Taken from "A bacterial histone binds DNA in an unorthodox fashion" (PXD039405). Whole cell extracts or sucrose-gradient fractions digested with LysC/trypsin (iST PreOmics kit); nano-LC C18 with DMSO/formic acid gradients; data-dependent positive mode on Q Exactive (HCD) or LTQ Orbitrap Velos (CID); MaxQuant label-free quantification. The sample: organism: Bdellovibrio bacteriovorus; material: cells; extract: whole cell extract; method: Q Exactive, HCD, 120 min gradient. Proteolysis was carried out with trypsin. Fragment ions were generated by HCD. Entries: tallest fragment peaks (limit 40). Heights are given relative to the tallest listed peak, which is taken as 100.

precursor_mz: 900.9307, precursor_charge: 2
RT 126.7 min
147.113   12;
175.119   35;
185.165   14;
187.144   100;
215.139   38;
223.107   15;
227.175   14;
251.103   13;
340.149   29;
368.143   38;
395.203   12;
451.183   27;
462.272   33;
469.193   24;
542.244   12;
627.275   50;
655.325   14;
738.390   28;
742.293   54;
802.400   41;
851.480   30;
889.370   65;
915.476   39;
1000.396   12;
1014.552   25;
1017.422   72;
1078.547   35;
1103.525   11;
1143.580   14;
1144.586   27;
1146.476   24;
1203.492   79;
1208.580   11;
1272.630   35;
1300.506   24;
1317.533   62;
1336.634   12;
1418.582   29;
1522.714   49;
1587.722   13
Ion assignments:
175.119,y1 +R
395.203,y3 +GY
542.244,y4 +M[Oxidation]
655.325,y5 +L
802.400,y6 +F
915.476,y7 +L
1078.547,y8 +Y
1336.634,y10 +EE
215.139,b2 +TL
738.390,y6-CH4SO
851.480,y7-CH4SO
1143.580,y9-CH4SO
1272.630,y10-CH4SO
187.144,a2
ID: TLSYEEYLFLM[Oxidation]GYR (secure, 99%)
Modified residues: oxidation on M11 | Calculated mass: 1799.8440 Da | Precursor mass error: +1.6 ppm | Intensity explained: 35% | Bonds covered: 9 of 13 | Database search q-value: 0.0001 | Protein match: Putative transferase (Bd3156, Q6MIJ9) | Protein positions: 75-88 | Observed mass: 1799.847 Da